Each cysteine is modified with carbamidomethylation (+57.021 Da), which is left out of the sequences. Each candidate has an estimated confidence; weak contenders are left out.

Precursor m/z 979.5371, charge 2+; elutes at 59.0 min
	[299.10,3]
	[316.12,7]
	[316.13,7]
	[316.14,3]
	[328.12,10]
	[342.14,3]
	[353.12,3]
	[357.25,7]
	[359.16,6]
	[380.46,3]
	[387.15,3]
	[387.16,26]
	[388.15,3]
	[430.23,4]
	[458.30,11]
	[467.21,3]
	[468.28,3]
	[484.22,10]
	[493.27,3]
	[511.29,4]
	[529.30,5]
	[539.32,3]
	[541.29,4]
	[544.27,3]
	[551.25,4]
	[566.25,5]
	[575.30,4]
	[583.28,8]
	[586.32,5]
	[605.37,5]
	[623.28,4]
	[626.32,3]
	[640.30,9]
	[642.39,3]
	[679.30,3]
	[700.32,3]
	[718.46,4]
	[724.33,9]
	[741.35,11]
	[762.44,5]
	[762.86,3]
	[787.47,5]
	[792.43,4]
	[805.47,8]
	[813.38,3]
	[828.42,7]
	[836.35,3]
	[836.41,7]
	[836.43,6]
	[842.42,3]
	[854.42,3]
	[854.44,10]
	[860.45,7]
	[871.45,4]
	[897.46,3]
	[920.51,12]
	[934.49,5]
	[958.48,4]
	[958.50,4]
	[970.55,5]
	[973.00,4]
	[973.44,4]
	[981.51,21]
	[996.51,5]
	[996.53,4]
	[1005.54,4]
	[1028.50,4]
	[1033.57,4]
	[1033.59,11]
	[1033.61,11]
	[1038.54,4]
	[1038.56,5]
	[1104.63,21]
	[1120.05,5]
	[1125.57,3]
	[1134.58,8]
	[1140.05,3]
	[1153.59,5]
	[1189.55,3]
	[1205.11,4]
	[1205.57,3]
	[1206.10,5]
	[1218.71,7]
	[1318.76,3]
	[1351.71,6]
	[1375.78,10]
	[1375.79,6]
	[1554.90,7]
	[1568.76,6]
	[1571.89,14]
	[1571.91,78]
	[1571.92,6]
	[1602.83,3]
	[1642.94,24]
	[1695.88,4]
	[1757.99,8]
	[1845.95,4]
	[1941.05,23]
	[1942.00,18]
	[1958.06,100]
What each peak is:
y3 +PIK	357.25
y4 +T	458.30
y5 +F	605.37
y6 +I	718.46
y7 +S	805.47
y8 +D	920.51
y9 +I	1033.59
y10 +A	1104.63
y12 +TI	1318.76
y13 +G	1375.78
y15 +PV	1571.91
y16 +A	1642.94
b3 +SNN	316.12
b4 +A	387.16
b5 +P	484.22
b6 +V	583.28
b7 +G	640.30
b8 +T	741.35
b9 +I	854.44
b11 +AI	1038.56
b12 +D	1153.59
y7-H2O	787.47
b3-NH3	299.10
b6-NH3	566.25
b7-NH3	623.28
b8-NH3	724.33
b9-H2O	836.43
a4	359.16
precursor	1958.06
int PVGTI	468.28
int PVGTIA	539.32
Peptide: SNNAPVGTIAIDSIFTPIK, probability 0.99
Mods: none
Cleavages seen: 14 of 18
Protein match: DNA-directed RNA polymerase subunit alpha (rpoA, A0A3M7LGB1)
Taxon: Chryseobacterium nematophagum
Precursor neutral mass: 1957.060 Da

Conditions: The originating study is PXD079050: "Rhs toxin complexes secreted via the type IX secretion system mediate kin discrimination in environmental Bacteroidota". Sample: Chryseobacterium nematophagum. Conditions of this sample: material: culture supernatant (secreted proteins); genotype: wild type; time: overnight culture; extract: TCA precipitation. The sample was digested using trypsin. Instrument = timsTOF HT.